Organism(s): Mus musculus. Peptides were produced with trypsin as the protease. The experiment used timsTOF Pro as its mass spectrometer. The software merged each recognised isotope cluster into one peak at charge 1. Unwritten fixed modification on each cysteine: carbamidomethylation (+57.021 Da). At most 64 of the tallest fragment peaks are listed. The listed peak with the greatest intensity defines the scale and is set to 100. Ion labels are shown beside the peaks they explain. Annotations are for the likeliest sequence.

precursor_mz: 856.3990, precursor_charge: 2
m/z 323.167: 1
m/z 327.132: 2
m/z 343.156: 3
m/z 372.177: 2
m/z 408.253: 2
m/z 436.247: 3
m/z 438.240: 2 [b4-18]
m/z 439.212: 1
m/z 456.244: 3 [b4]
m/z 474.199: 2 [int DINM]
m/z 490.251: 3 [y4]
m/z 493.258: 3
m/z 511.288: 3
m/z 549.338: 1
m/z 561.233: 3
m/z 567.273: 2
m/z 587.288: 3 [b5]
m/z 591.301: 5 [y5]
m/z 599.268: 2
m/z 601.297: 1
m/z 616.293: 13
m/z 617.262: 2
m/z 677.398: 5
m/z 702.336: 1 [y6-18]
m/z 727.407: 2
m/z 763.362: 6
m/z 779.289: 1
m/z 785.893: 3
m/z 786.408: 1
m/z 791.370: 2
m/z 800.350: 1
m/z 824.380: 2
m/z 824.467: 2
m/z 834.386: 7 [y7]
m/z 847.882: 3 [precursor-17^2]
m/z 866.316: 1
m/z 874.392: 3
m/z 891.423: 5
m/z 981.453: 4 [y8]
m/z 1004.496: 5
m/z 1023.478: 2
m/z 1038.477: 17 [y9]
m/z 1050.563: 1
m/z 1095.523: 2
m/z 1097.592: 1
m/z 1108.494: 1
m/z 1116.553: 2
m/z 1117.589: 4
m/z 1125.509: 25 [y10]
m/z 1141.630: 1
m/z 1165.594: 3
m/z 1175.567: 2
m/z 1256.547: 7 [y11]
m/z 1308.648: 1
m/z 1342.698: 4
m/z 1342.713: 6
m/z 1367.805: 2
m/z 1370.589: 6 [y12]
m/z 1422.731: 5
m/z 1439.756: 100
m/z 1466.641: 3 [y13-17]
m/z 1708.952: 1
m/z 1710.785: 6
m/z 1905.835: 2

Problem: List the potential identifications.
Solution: IDINMSGFNETDDLK, probability 99%